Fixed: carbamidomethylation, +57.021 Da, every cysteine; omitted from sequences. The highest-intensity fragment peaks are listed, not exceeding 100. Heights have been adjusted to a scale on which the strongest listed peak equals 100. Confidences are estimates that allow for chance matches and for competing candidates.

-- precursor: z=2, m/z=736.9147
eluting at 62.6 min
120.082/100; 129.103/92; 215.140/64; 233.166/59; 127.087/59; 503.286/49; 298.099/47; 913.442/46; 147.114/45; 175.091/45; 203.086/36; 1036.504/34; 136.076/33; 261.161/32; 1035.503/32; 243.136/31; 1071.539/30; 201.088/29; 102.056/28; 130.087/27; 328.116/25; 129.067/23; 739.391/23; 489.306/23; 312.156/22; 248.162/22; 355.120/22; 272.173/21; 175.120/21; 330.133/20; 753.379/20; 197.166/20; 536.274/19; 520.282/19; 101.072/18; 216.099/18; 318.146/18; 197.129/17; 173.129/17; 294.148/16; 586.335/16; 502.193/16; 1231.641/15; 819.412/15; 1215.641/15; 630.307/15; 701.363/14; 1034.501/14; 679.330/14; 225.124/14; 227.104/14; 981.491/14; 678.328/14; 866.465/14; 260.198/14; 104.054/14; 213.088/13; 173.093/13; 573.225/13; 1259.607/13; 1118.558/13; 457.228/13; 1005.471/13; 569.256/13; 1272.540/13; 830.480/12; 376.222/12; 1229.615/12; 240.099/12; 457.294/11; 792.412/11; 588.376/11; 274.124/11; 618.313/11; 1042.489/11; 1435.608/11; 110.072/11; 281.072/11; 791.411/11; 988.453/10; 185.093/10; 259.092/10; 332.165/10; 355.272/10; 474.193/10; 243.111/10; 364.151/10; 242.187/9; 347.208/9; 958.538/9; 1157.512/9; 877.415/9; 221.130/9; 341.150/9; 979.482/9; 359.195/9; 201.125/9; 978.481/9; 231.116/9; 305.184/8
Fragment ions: 147.114 -> y1, 260.198 -> y2, 520.282 -> y4, 877.415 -> y7, 1005.471 -> y8, 1118.558 -> y9, 1231.641 -> y10, 242.187 -> b2, 355.272 -> b3, 129.103 -> y1-H2O, 130.087 -> y1-NH3, 988.453 -> y8-NH3, 101.072 -> imm(Q), 102.056 -> imm(E), 104.054 -> imm(M)
First choice: KLLIQNQDEMIK (0.90)
Calculated mass: 1471.8069 Da
Intensity explained: 17%
Bond coverage: 7 of 11
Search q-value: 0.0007
Organism: Candida albicans
Specificity: one end was not made by the enzyme

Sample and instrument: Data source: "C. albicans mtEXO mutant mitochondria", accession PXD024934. The sample analysed here came from Candida albicans. Protease: trypsin. Instrument: LTQ Orbitrap Elite; fragmentation: HCD.